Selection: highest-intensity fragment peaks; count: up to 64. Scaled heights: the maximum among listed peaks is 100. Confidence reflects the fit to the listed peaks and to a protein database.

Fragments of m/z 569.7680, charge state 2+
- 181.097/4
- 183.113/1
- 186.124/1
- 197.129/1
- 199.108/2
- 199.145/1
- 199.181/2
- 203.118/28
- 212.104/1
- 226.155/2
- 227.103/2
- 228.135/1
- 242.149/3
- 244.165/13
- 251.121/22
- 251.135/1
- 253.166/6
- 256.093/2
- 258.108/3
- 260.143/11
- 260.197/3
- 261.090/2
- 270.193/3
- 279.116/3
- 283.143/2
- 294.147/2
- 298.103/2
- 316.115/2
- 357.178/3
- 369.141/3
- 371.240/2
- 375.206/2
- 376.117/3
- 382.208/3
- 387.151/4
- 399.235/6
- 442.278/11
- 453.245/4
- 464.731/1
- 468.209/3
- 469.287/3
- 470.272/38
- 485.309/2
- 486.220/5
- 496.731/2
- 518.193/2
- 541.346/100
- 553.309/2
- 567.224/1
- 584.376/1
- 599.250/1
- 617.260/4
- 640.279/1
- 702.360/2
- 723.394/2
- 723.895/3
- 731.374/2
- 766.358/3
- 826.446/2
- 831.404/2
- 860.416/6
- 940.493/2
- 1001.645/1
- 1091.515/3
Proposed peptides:
1. FMEDAAVMKP	high, 90%
PTMs: none | Molecular formula: C50H79N11O15S2 | Precursor mass error: +1.4 ppm | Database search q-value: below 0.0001 | Protein: Probable transaldolase (tal, Q8KGF8) | Position in protein: 213-222 | Protein's organism: Chlorobaculum tepidum | Precursor neutral mass: 1137.521 Da | Order taken from the database: F1-M2, D4-V7, K9-P10
Marked peaks: 226.155: y2-H2O | 244.165: y2 | 251.121: a2 | 279.116: b2 | 375.206: y3 | 731.374: y7 | 860.416: y8

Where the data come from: The biological source of the sample is Chlorobaculum tepidum TLS. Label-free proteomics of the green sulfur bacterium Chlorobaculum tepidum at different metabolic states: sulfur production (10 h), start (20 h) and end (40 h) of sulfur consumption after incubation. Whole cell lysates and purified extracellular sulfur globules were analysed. Proteins were proteolysed with trypsin. Ions fragmented via HCD.